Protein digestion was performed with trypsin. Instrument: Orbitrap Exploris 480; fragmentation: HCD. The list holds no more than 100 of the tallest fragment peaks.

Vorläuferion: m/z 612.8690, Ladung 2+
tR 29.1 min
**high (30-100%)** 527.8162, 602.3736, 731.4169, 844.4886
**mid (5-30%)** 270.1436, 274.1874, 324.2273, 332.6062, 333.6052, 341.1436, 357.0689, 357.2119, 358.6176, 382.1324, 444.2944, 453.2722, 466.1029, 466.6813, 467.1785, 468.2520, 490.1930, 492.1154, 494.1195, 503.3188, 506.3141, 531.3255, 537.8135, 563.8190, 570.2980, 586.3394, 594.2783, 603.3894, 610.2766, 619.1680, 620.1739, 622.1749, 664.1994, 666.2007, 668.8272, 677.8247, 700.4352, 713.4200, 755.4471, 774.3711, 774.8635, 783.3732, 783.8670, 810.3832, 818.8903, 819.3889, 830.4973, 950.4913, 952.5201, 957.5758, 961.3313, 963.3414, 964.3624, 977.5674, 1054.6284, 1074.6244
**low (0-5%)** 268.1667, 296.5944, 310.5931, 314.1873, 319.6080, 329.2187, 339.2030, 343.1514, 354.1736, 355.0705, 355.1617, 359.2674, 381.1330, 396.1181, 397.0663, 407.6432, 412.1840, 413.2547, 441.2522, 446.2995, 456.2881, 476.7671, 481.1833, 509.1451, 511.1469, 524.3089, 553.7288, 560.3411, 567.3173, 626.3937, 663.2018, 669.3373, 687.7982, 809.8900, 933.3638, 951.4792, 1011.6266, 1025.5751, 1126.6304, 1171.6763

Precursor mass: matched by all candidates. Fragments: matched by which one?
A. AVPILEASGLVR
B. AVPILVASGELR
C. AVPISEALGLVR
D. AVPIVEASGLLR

(A)
b and y ions that find a matching peak: 10 for A, 6 for B, 7 for C and 5 for D.

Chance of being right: 0.99
Fragment matches:
- 268.17: b3
- 274.19: y2
- 324.23: int(PIL)
- 357.21: int(SGLV)
- 444.29: y4
- 453.27: int(PILE)
- 524.31: int(PILEA)
- 527.82: y10²⁺
- 531.33: y5
- 602.37: y6
- 731.42: y7
- 844.49: y8
- 957.58: y9
- 1054.63: y10